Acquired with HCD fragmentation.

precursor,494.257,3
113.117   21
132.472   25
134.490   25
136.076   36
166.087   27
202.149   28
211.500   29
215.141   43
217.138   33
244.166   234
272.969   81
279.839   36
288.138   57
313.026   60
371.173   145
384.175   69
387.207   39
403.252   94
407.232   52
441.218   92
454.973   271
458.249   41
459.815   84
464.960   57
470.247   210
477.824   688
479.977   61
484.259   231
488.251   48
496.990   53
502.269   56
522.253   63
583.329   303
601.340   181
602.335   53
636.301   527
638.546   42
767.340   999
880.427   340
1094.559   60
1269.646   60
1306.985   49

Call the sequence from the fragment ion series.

Given a precursor m/z of 494.257 and a charge of 3+, the neutral mass equals 1479.749 Da.

y series, C-terminal residue first, counted from water plus a proton (19.018):
y2 244.166: +225.148 = maybe K + P; order not shown
y3 407.232: +163.066 = Y
y4 522.253: +115.021 = D
y5 636.301: +114.048 = N
y6 767.340: +131.039 = M
y7 880.427: +113.087 = L/I
y9 1094.559: +214.132 = maybe L/I + T; order not shown
Delta mass, final y ion to intact peptide (MH+): 386.20 = a gap, not read here

From a start of one proton (1.007), the b ions read from the N-terminal end:
b? 288.138: +287.131 = maybe M + R, or T + W; order not shown
b? 387.207: +99.069 = V
b? 488.251: +101.044 = T
b? 601.340: +113.089 = L/I

Partial sequence: {287.131}VTLLMNDY{225.148}. I and L are not distinguished.

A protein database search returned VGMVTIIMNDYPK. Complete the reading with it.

VGM weighs 287.130, for the gap of 287.131.
PK weighs 225.148, for the gap of 225.148.
Whole peptide: calculated 1479.747 Da, measured 1479.749.

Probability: 99%
Ion assignments:
- y2, 244.166
- y3, 407.232
- y4, 522.253
- y5, 636.301
- y6, 767.340
- y6²⁺, 384.175
- y7, 880.427
- y9, 1094.559
- b3, 288.138
- b4, 387.207
- b5, 488.251
- b6, 601.340
- b5-H2O, 470.247
- b6-H2O, 583.329
- int TI, 215.141
- Imm-Y, 136.076